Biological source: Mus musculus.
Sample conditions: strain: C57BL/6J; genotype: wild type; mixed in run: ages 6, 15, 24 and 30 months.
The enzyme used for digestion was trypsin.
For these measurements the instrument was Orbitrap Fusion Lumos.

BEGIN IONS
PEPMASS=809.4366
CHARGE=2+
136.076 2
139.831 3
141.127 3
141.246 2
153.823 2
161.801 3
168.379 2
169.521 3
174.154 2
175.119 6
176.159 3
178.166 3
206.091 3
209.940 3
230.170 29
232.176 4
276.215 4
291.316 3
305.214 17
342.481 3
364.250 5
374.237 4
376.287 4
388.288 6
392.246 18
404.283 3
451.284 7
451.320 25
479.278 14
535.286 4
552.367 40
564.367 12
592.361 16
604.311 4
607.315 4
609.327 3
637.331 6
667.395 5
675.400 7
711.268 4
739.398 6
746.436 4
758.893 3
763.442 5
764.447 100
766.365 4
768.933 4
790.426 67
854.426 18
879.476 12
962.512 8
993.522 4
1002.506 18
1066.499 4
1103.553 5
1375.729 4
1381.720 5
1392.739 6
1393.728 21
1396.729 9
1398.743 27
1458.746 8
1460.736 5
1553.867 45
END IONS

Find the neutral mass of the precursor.
1616.859 Da, calculated as (m/z − 1.00728) × 2.

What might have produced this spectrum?
[TMTpro]-SSLM[Oxidation]DPDTK[TMTpro]
P(correct): 0.99
Other candidates: -

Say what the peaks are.
451.320 is y1 | 552.367 is y2 | 667.395 is y3 | 764.447 is y4 | 879.476 is y5 | 392.246 is b1 | 479.278 is b2 | 592.361 is b3 | 739.398 is b4 | 854.426 is b5 | 1066.499 is b7 | 746.436 is y4-H2O | 962.512 is y6-CH4SO | 675.400 is b4-CH4SO | 790.426 is b5-CH4SO | 1002.506 is b7-CH4SO | 1103.553 is b8-CH4SO | 364.250 is a1 | 451.284 is a2 | 564.367 is a3 | 305.214 is whole tag

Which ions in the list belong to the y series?
y1, y2, y3, y4 and y5.

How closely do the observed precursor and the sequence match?
The calculated value is m/z 809.4361, and the resulting error is +0.6 ppm.

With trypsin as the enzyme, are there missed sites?
No, none.

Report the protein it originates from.
Actin-related protein 2/3 complex subunit 3 (Arpc3, Q9JM76), residues 6 to 14.